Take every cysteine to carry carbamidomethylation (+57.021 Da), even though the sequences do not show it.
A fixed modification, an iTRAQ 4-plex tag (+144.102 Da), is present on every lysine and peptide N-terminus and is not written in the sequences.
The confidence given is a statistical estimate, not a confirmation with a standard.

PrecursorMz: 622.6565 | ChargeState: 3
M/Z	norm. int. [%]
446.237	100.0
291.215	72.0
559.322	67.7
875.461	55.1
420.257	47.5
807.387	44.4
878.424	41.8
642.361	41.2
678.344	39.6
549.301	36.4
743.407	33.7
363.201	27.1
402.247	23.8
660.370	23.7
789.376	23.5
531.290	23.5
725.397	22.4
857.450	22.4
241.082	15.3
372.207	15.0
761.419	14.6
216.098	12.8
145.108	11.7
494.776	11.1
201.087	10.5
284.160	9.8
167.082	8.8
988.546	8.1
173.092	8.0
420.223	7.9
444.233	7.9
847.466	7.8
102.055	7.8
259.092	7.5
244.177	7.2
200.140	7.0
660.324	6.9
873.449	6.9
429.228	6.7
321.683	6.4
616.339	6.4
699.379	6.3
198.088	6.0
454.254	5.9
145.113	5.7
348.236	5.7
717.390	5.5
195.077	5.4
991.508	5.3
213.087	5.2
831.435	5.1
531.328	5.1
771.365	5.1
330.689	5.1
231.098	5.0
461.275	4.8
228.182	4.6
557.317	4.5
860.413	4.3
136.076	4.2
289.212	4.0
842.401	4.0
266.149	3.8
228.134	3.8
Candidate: VSDLTTNLAEEEEK
Confidence: confident, 99%
Mass error: -1.7 ppm; From protein: Myosin-11 (Myh11, O08638); Residues whose order the peaks leave open: S2-D3
Peaks accounted for:
446.237,b3
291.215,y1
559.322,b4
875.461,b7
420.257,y2
807.387,y5
878.424,y6
642.361,b5-H2O
678.344,y4
549.301,y3
743.407,b6-H2O
402.247,y2-H2O
660.370,b5
789.376,y5-H2O
531.290,y3-H2O
857.450,b7-H2O
241.082,int(EE-H2O)
761.419,b6
216.098,int(TN)
145.108,intact tag
201.087,int(AE)
988.546,b8
173.092,int(AE-CO)
847.466,a7
102.055,immonium E
259.092,int(EE)
244.177,b1
200.140,int(NL-CO)
198.088,int(TN-H2O)
991.508,y7
531.328,a4
231.098,int(EE-CO)
860.413,y6-H2O
266.149,y3-H2O^2
228.134,int(NL)

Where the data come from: The analysed material came from Mus musculus. Sample details: material: sperm; itraq mix: Cmtm4 knockout and wild type. Proteins were subjected to digestion with trypsin. Instrument of acquisition: Q Exactive.